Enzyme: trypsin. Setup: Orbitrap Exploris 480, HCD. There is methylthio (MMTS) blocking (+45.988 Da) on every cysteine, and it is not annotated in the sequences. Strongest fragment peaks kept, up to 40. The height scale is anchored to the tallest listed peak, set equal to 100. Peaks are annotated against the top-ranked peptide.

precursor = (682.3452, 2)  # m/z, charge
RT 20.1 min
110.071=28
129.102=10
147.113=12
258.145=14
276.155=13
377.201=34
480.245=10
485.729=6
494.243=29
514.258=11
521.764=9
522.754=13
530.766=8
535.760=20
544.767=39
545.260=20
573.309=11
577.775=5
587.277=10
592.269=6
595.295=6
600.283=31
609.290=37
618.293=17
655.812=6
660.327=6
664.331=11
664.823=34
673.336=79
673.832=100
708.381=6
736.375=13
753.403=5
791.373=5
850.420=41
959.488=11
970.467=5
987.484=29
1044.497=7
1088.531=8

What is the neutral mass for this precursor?
It is 1362.676 Da, since (m/z − 1.00728) × 2 gives that value.

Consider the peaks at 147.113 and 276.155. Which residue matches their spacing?
For a gap of 129.042, the match is glutamate (E), with residue mass 129.043.

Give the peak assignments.
y1 at 147.113 | y2 at 276.155 | y4 at 514.258 | y6 at 791.373 | b3 at 377.201 | b5 at 573.309 | b6 at 736.375 | b7 at 850.420 | b8 at 987.484 | b8++ at 494.243 | b9 at 1088.531 | b9++ at 544.767 | b10++ at 609.290 | y1-H2O at 129.102 | y2-H2O at 258.145 | y10-H2O++ at 595.295 | b8-NH3 at 970.467 | b8-NH3++ at 485.729 | b9-H2O++ at 535.760 | b10-H2O++ at 600.283 | a6 at 708.381 | a8 at 959.488 | precursor-H2O++ at 673.336 | precursor-NH3++ at 673.832 | imm. H at 110.071

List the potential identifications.
RGYPVYNHTEK
Certainty: confident, 99%

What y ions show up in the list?
y1, y2, y4 and y6.

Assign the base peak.
The ion precursor-NH3++ gives the peak at m/z 673.832; it corresponds to the whole peptide after loss of ammonia.